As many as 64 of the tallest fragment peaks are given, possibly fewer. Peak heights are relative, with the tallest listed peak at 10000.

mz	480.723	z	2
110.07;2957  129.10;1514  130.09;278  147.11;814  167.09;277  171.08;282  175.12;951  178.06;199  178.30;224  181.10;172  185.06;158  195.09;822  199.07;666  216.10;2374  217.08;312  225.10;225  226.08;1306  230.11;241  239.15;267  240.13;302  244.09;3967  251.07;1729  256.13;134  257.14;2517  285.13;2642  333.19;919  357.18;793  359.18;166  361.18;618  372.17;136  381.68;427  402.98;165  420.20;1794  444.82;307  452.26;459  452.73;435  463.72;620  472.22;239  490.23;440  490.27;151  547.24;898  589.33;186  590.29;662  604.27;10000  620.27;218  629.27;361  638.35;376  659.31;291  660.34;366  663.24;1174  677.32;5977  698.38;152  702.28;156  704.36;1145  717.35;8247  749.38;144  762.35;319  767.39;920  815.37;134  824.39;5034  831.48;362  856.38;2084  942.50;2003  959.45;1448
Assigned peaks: 604.27 = y6; 717.35 = y7; 244.09 = b2; 216.10 = a2; 226.08 = b2-H2O; 175.12 = y1; 547.24 = y5; 357.18 = b3; 361.18 = y3; 359.18 = y7 2+
Best match: NEIGGEGER
Confidence: 0.99
Molecular formula: C37H61N13O17 | Share of listed intensity explained: 39% | Bond coverage: 5 of 8 | Protein: Signal-induced proliferation-associated 1-like protein 1 (SIPA1L1, O43166) | Location: 419-427 | Species: Homo sapiens | Observed mass: 959.431 Da

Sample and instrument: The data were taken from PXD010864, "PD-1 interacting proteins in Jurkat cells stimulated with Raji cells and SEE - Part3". The sample derives from Homo sapiens. Conditions of this sample: strain: Jurkat T cells with Raji B cells; material: cell lysate; extract: Strep-Tactin affinity purification of PD-1 complexes. Proteolysis was carried out with trypsin. Spectra from Orbitrap Fusion Lumos. Fragment m/z values are singly charged equivalents where a charge could be assigned, and as recorded otherwise.